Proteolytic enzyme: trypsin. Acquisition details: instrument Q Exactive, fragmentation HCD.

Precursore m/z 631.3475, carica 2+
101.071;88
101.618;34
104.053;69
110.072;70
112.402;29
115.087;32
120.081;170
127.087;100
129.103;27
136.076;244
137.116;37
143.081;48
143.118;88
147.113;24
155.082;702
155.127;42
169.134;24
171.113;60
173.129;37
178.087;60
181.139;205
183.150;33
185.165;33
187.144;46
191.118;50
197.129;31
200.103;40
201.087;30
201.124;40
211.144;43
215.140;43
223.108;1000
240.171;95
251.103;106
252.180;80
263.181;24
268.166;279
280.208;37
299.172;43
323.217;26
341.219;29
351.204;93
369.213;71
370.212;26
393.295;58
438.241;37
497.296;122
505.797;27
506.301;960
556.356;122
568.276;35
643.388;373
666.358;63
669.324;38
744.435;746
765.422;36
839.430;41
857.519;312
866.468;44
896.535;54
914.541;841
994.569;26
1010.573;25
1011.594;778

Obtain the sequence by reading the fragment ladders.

Converting the precursor at m/z 631.3475 (2+) to neutral mass gives 1260.680 Da.

The y series goes from the C-terminus, and its starting value is water plus a proton (19.018):
y1 181.139: +162.121 = R(+6.02)
y2 280.208: +99.069 = V
y3 393.295: +113.087 = L/I
y4 556.356: +163.061 = Y
y5 643.388: +87.032 = S
y6 744.435: +101.047 = T
y7 857.519: +113.084 = L/I
y8 914.541: +57.022 = G
y9 1011.594: +97.053 = P
End of the y ladder to MH+: 250.09 = a gap (could be C + F, or S + Y, in either order)

The steps fix [250.09 Da]PGLTSYLVR[Label:13C(6)], where a mass stands for residues that they leave open. L is written for L/I.

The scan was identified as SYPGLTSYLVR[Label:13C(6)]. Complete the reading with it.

SY accounts for the 250.09 gap (calc. 250.095).
Its calculated mass is 1260.681 Da, and the precursor gives 1260.680.

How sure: firm, 99%
Identified fragments:
ion	m/z
internal PG-CO	127.087
imm. Y	136.076
internal GL-CO	143.118
internal PG	155.082
internal GL	171.113
y1	181.139
internal LT-CO	187.144
internal LT-H2O	197.129
internal LT	215.140
a2	223.108
b2	251.103
y2-NH3	263.181
internal PGL	268.166
y2	280.208
internal PGLT	369.213
y3	393.295
y9-H2O++	497.296
y9++	506.301
y4	556.356
y5	643.388
y6	744.435
y7	857.519
y8-H2O	896.535
y8	914.541
y9-NH3	994.569
y9	1011.594